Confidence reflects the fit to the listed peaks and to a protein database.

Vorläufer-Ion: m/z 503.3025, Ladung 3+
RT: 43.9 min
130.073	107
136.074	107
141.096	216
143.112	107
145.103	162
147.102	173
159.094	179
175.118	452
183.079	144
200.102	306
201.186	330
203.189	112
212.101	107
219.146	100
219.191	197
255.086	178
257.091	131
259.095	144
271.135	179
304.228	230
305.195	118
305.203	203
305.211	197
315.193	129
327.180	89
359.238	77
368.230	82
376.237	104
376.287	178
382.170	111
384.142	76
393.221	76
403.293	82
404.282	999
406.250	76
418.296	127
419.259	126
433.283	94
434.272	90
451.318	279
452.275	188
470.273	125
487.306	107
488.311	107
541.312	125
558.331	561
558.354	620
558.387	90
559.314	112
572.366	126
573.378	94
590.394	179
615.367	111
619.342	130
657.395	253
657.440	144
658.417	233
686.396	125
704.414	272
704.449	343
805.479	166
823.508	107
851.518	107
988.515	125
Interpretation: (itraq8)-VVSNFVAQALR (probable)
Monoisotopic mass: 1506.8825 Da; Error: +2.1 ppm; Explained intensity: 32%
Annotation: y1 at 175.118 | tag ion at 305.211 | y3 at 359.238 | a1 at 376.287 | b1 at 404.282 | y4-NH3 at 470.273 | y4 at 487.306 | y5-NH3 at 541.312 | y5 at 558.331 | b3-H2O at 572.366 | y6 at 657.395 | b4-H2O at 686.396 | b4 at 704.414 | y9-NH3 at 988.515

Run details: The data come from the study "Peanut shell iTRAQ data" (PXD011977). The biological source of the sample is Arachis hypogaea. Experimental condition: run type: fraction series; material: shell; extract: high-pH reversed-phase peptide fraction; itraq channels: mixed treatment conditions. The digest was prepared with trypsin. The peptides were measured on TripleTOF 5600.